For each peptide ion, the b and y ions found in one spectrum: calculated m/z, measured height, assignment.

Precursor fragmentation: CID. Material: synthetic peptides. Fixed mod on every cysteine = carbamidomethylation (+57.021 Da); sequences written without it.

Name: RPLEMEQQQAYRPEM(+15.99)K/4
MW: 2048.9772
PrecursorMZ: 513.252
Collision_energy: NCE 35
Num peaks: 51
147.113 1 y(1)
184.126 1 b(3) 2+
212.099 1 y(3) 2+
226.120 1 y(5) 3+
248.648 4 b(4) 2+
254.161 12 b(2)
260.625 1 y(4) 2+
280.474 1 y(6) 3+
294.148 2 y(2)
304.153 1 y(7) 3+
314.168 9 b(5) 2+
338.676 4 y(5) 2+
346.839 1 y(8) 3+
367.245 9 b(3)
378.689 56 b(6) 2+
389.526 7 y(9) 3+
423.191 1 y(3)
432.212 25 y(10) 3+
442.718 47 b(7) 2+
455.726 13 y(7) 2+
475.226 7 y(11) 3+
496.288 39 b(4)
506.748 12 b(8) 2+
518.906 4 y(12) 3+
519.755 20 y(8) 2+
520.244 20 y(4)
543.272 1 b(13) 3+
561.920 4 y(13) 3+
570.777 13 b(9) 2+
583.785 73 y(9) 2+
586.286 2 b(14) 3+
606.296 9 b(10) 2+
627.328 17 b(5)
635.298 1 b(15) 3+
647.814 100 y(10) 2+
676.345 1 y(5)
687.827 2 b(11) 2+
712.335 33 y(11) 2+
756.371 11 b(6)
765.878 1 b(12) 2+
777.856 16 y(12) 2+
814.404 1 b(13) 2+
839.408 1 y(6)
842.377 1 y(13) 2+
878.925 1 b(14) 2+
884.429 2 b(7)
910.445 1 y(7)
947.445 1 y(15) 2+
1012.488 1 b(8)
1038.504 1 y(8)
1166.562 1 y(9)

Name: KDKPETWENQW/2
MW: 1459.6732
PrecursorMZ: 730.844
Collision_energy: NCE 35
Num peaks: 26
205.097 1 y(1)
244.129 13 b(2)
333.156 9 y(2)
350.187 1 b(6) 2+
372.224 28 b(3)
443.227 1 b(7) 2+
447.199 12 y(3)
469.277 1 b(4)
507.748 3 b(8) 2+
564.770 14 b(9) 2+
576.241 7 y(4)
598.320 36 b(5)
609.283 1 y(9) 2+
628.799 100 b(10) 2+
666.796 2 y(10) 2+
699.367 45 b(6)
762.321 14 y(5)
863.368 13 y(6)
885.446 55 b(7)
992.411 1 y(7)
1014.489 52 b(8)
1089.464 54 y(8)
1128.532 31 b(9)
1217.559 25 y(9)
1256.591 10 b(10)
1332.585 16 y(10)

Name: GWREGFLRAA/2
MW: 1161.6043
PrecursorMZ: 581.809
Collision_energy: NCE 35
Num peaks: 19
244.108 10 b(2)
317.193 6 y(3)
367.174 3 b(6) 2+
382.208 4 y(7) 2+
400.209 18 b(3)
423.716 2 b(7) 2+
430.277 12 y(4)
460.259 10 y(8) 2+
501.767 100 b(8) 2+
529.252 42 b(4)
537.286 88 b(9) 2+
553.299 25 y(9) 2+
577.346 4 y(5)
586.273 3 b(5)
634.367 53 y(6)
733.342 12 b(6)
763.410 56 y(7)
846.426 18 b(7)
1002.527 1 b(8)

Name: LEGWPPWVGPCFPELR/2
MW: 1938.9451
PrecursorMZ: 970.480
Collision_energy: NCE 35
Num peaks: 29
288.203 1 y(2)
300.155 1 b(3)
417.246 1 y(3)
486.235 2 b(4)
488.239 1 y(8) 2+
514.298 3 y(4)
583.287 1 b(5)
630.813 1 y(10) 2+
661.367 1 y(5)
679.340 1 y(11) 2+
680.340 1 b(6)
727.866 100 y(12) 2+
820.906 3 y(13) 2+
821.397 3 y(6)
849.417 5 y(14) 2+
866.420 4 b(7)
913.938 1 y(15) 2+
918.450 4 y(7)
975.472 6 y(8)
1022.509 2 b(9)
1074.540 5 y(9)
1260.619 1 y(10)
1279.593 1 b(11)
1357.672 4 y(11)
1426.661 2 b(12)
1454.725 18 y(12)
1652.757 1 b(14)
1697.826 1 y(14)
1765.841 1 b(15)

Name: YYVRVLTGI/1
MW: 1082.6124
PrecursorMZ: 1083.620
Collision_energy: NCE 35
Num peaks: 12
327.134 17 b(2)
403.255 2 y(4)
426.202 17 b(3)
502.324 1 y(5)
582.303 100 b(4)
658.425 17 y(6)
681.372 25 b(5)
757.493 18 y(7)
794.456 28 b(6)
895.504 19 b(7)
920.556 6 y(8)
952.525 52 b(8)

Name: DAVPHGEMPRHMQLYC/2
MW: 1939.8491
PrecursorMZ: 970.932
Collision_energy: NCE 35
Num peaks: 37
286.140 1 b(3)
342.112 2 y(2)
383.193 1 b(4)
419.182 1 b(8) 2+
455.196 1 y(3)
520.251 2 b(5)
577.273 1 b(6)
583.254 1 y(4)
614.288 1 b(11) 2+
618.278 1 y(9) 2+
679.808 1 b(12) 2+
706.315 4 b(7)
711.310 1 y(11) 2+
714.295 1 y(5)
743.838 7 b(13) 2+
779.839 6 y(12) 2+
800.380 22 b(14) 2+
828.366 100 y(13) 2+
837.356 6 b(8)
851.354 3 y(6)
877.900 7 y(14) 2+
881.911 37 b(15) 2+
913.418 29 y(15) 2+
934.409 3 b(9)
1007.455 1 y(7)
1090.510 2 b(10)
1104.508 15 y(8)
1227.569 2 b(11)
1235.548 8 y(9)
1358.609 3 b(12)
1364.591 2 y(10)
1421.612 11 y(11)
1486.668 2 b(13)
1558.671 2 y(12)
1599.752 1 b(14)
1655.724 3 y(13)
1762.815 1 b(15)

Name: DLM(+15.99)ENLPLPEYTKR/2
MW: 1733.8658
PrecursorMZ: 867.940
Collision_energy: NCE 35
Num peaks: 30
303.214 1 y(2)
376.154 3 b(3)
404.262 2 y(3)
502.282 1 y(8) 2+
505.196 2 b(4)
558.824 1 y(9) 2+
567.325 7 y(4)
615.846 2 y(10) 2+
619.239 6 b(5)
680.367 3 y(11) 2+
696.367 2 y(5)
732.323 21 b(6)
753.885 9 y(12) 2+
780.884 1 b(13) 2+
793.420 38 y(6)
810.427 23 y(13) 2+
829.376 4 b(7)
906.504 4 y(7)
942.460 4 b(8)
1003.557 100 y(8)
1039.513 1 b(9)
1116.641 11 y(9)
1168.555 1 b(10)
1230.684 7 y(10)
1331.619 1 b(11)
1359.727 3 y(11)
1432.667 1 b(12)
1506.762 1 y(12)
1560.761 1 b(13)
1619.846 1 y(13)

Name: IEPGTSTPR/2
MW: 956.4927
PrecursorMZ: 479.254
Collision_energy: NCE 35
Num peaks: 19
175.119 1 y(1)
243.134 19 b(2)
272.172 1 y(2)
281.153 1 y(5) 2+
309.664 1 y(6) 2+
340.187 1 b(3)
358.190 100 y(7) 2+
373.219 1 y(3)
397.208 1 b(4)
422.712 1 y(8) 2+
460.251 1 y(4)
498.256 1 b(5)
561.299 1 y(5)
585.288 1 b(6)
618.321 1 y(6)
686.336 1 b(7)
715.373 47 y(7)
783.388 1 b(8)
844.416 1 y(8)

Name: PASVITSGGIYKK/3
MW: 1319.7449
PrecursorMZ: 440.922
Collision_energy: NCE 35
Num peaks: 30
138.108 1 y(2) 2+
147.113 10 y(1)
169.097 18 b(2)
219.639 12 y(3) 2+
256.129 13 b(3)
275.208 10 y(2)
276.181 15 y(4) 2+
304.692 9 y(5) 2+
333.203 23 y(6) 2+
355.198 31 b(4)
376.719 69 y(7) 2+
427.243 40 y(8) 2+
468.282 33 b(5)
483.785 12 y(9) 2+
533.319 11 y(10) 2+
551.355 39 y(4)
569.329 9 b(6)
576.835 100 y(11) 2+
587.827 17 b(12) 2+
608.377 19 y(5)
612.353 70 y(12) 2+
656.361 2 b(7)
665.398 26 y(6)
713.383 5 b(8)
752.430 33 y(7)
770.404 4 b(9)
853.478 6 y(8)
883.488 2 b(10)
966.562 2 y(9)
1046.552 1 b(11)

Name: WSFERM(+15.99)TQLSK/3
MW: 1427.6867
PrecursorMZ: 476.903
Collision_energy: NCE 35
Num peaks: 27
147.113 2 y(1)
174.118 1 y(3) 2+
234.145 6 y(2)
238.147 1 y(4) 2+
274.119 10 b(2)
288.671 2 y(5) 2+
347.229 11 y(3)
362.189 5 y(6) 2+
421.187 5 b(3)
427.187 4 b(6) 2+
440.239 18 y(7) 2+
475.287 1 y(4)
477.711 1 b(7) 2+
504.761 21 y(8) 2+
541.740 2 b(8) 2+
550.230 1 b(4)
576.335 10 y(5)
578.295 100 y(9) 2+
598.282 2 b(9) 2+
621.811 85 y(10) 2+
641.798 15 b(10) 2+
706.331 1 b(5)
723.371 5 y(6)
853.366 1 b(6)
879.472 1 y(7)
1008.514 1 y(8)
1155.583 1 y(9)

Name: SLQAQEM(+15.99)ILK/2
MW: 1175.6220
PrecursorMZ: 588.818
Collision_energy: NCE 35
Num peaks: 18
201.123 6 b(2)
260.197 9 y(2)
329.182 13 b(3)
373.281 7 y(3)
389.212 1 y(6) 2+
400.219 11 b(4)
488.760 100 y(8) 2+
520.316 11 y(4)
528.278 9 b(5)
545.302 1 y(9) 2+
649.359 24 y(5)
657.320 6 b(6)
777.417 25 y(6)
804.356 3 b(7)
848.455 70 y(7)
917.440 13 b(8)
976.513 26 y(8)
1030.524 29 b(9)

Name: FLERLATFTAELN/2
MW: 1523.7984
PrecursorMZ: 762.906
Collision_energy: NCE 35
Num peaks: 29
246.145 6 y(2)
261.160 1 b(2)
375.187 4 y(3)
390.202 1 b(3)
416.240 2 b(7) 2+
446.225 6 y(4)
540.298 2 b(9) 2+
546.303 3 b(4)
547.272 32 y(5)
568.309 1 y(10) 2+
575.816 4 b(10) 2+
632.830 5 y(11) 2+
640.338 100 b(11) 2+
659.388 7 b(5)
689.372 2 y(12) 2+
694.341 15 y(6)
696.880 90 b(12) 2+
730.425 34 b(6)
795.388 18 y(7)
831.472 21 b(7)
866.425 3 y(8)
978.541 64 b(8)
979.509 30 y(9)
1079.588 24 b(9)
1135.611 1 y(10)
1150.625 22 b(10)
1264.653 1 y(11)
1279.668 39 b(11)
1392.752 4 b(12)

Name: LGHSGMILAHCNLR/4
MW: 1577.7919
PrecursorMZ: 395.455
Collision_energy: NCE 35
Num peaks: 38
171.113 1 b(2)
175.119 7 y(1)
198.106 1 b(4) 2+
201.627 10 y(3) 2+
257.462 1 y(6) 3+
281.642 2 y(4) 2+
292.136 3 b(6) 2+
295.157 10 y(7) 3+
308.172 1 b(3)
332.852 16 y(8) 3+
339.848 4 b(10) 3+
348.679 3 b(7) 2+
350.171 12 y(5) 2+
376.532 4 y(9) 3+
385.690 46 y(6) 2+
402.246 17 y(3)
424.550 4 y(11) 3+
431.206 1 b(12) 3+
440.739 1 b(9) 2+
442.232 97 y(7) 2+
452.225 2 b(5)
468.901 1 b(13) 3+
470.236 6 y(12) 3+
489.243 65 y(13) 3+
498.774 47 y(8) 2+
509.269 4 b(10) 2+
562.277 5 y(4)
564.294 4 y(9) 2+
583.266 21 b(6)
589.284 100 b(11) 2+
592.805 1 y(10) 2+
636.321 3 y(11) 2+
646.305 1 b(12) 2+
696.350 7 b(7)
699.336 1 y(5)
770.373 1 y(6)
809.434 1 b(8)
880.471 1 b(9)

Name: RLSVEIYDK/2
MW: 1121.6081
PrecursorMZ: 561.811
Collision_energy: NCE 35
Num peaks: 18
262.140 33 y(2)
270.192 1 b(2)
293.171 1 b(5) 2+
349.713 1 b(6) 2+
357.224 2 b(3)
425.203 37 y(3)
427.219 1 y(7) 2+
431.245 1 b(7) 2+
456.293 9 b(4)
538.287 45 y(4)
585.336 84 b(5)
667.330 4 y(5)
698.420 87 b(6)
766.398 1 y(6)
853.430 4 y(7)
861.483 82 b(7)
966.514 7 y(8)
976.510 100 b(8)